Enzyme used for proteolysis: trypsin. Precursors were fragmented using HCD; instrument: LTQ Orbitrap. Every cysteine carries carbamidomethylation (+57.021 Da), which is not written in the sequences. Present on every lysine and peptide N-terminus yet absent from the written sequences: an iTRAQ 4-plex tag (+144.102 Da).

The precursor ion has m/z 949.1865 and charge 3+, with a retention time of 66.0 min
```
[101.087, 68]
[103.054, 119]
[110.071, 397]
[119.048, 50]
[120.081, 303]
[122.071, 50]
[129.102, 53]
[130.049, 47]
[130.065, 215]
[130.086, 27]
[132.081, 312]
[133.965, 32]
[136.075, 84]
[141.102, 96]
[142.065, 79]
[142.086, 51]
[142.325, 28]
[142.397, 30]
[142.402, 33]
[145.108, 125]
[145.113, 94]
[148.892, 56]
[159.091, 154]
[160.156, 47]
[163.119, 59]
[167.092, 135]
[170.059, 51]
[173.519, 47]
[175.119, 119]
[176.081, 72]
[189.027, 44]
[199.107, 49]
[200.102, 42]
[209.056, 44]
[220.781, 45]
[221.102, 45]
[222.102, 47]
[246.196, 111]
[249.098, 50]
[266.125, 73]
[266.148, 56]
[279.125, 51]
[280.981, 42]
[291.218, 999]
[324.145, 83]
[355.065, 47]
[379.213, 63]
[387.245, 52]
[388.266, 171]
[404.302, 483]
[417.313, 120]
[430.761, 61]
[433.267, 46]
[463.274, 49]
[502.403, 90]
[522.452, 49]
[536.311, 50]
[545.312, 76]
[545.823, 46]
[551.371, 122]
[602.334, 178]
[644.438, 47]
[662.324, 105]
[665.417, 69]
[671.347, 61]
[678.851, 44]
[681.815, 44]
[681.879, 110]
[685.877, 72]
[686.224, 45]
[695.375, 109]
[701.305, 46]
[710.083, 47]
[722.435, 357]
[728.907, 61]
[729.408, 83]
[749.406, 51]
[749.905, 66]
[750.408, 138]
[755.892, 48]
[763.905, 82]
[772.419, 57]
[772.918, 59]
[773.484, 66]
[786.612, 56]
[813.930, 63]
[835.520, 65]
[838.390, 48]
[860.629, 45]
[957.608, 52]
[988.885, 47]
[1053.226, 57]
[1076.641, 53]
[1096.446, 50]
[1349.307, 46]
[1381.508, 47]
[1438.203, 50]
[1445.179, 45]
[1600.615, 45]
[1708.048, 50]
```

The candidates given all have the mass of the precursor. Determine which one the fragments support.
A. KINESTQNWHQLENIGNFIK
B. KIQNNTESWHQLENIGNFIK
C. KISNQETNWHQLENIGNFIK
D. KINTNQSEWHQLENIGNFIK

A, which is KINESTQNWHQLENIGNFIK. Matched ions (b and y): 16 for A, 11 for B, 12 for C and 12 for D.

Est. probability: 99%
Annotated peaks:
291.218: y1
404.302: y2
551.371: y3
665.417: y4
722.435: y5
835.520: y6
728.907: y11++
417.313: b1
644.438: b3
773.484: b4
387.245: b4++
430.761: b5++
545.312: b7++
602.334: b8++
695.375: b9++
763.905: b10++
536.311: b7-H2O++
502.403: a2
266.125: int HQ
379.213: int HQL
110.071: immonium H
120.081: immonium F
159.091: immonium W
729.408: y11++ M+1